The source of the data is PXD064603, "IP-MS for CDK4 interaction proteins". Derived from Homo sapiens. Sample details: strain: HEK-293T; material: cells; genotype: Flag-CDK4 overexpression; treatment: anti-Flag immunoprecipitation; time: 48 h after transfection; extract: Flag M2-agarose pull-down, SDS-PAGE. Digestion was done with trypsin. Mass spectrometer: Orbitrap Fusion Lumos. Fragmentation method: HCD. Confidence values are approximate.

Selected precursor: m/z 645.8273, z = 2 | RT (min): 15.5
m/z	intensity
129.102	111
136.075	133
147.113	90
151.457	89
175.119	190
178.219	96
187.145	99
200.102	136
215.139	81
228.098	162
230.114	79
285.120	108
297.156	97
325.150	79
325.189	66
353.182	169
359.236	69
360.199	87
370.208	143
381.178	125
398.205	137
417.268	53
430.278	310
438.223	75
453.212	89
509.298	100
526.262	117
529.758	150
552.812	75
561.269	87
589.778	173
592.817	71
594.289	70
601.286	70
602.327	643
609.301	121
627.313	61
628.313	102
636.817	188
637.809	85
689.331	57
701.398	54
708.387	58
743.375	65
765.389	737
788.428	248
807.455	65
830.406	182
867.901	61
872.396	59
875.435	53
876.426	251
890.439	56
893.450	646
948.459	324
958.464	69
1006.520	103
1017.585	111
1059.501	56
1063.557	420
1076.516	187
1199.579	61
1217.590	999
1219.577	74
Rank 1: ITQC(+57.02)SVE(+57.02)IQR
Confidence in the match: 0.60
Other possibilities: something unlisted (0.40)
Explained peaks: 602.33 is y4, 948.46 is y7, 788.43 is y6, 175.12 is y1, 636.82 is p-H2O(2+), 1076.52 is y8, 529.76 is y8-H2O(2+), 187.15 is a2, 215.14 is b2, 325.19 is b3-H2O, 689.33 is b6, 1059.50 is y8-NH3, 701.40 is y5